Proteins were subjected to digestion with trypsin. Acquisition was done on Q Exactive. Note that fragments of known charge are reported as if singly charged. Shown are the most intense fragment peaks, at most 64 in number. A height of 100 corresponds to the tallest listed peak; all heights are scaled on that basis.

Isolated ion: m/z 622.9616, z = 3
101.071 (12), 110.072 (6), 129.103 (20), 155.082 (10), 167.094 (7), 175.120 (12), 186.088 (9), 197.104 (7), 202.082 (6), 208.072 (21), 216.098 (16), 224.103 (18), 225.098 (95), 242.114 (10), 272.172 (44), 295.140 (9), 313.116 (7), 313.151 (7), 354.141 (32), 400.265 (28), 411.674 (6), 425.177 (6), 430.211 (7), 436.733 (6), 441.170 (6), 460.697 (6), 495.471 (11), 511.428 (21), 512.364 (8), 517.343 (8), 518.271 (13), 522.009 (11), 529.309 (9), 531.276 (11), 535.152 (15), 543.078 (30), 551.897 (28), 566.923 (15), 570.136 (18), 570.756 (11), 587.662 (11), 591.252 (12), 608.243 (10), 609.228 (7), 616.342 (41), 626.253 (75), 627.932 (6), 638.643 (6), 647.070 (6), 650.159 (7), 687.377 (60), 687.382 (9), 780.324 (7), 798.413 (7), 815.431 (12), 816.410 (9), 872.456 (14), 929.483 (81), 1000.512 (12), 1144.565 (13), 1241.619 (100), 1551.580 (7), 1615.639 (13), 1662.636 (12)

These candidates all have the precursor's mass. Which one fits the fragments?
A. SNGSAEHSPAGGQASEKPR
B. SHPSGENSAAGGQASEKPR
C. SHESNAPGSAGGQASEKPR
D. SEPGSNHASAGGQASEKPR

C - SHESNAPGSAGGQASEKPR. Count the b and y ions that match: 12 for A, 12 for B, 18 for C and 12 for D.

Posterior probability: 99%
Fragment matches:
mz,ion
175.12,y1
272.17,y2
400.27,y3
529.31,y4
616.34,y5
687.38,y6
815.43,y7
872.46,y8
436.73,y8²⁺
929.48,y9
1000.51,y10
1144.57,y12
1241.62,y13
225.10,b2
354.14,b3
441.17,b4
626.25,b6
780.32,b8
798.41,y7-NH3
608.24,b6-H2O
609.23,b6-NH3
425.18,b9-H2O²⁺
460.70,b10-H2O²⁺
197.10,a2
155.08,int PG
186.09,int NA
202.08,int SN
216.10,int GSA
224.10,int PGS-H2O
242.11,int PGS
313.15,int APGS
101.07,imm Q
110.07,imm H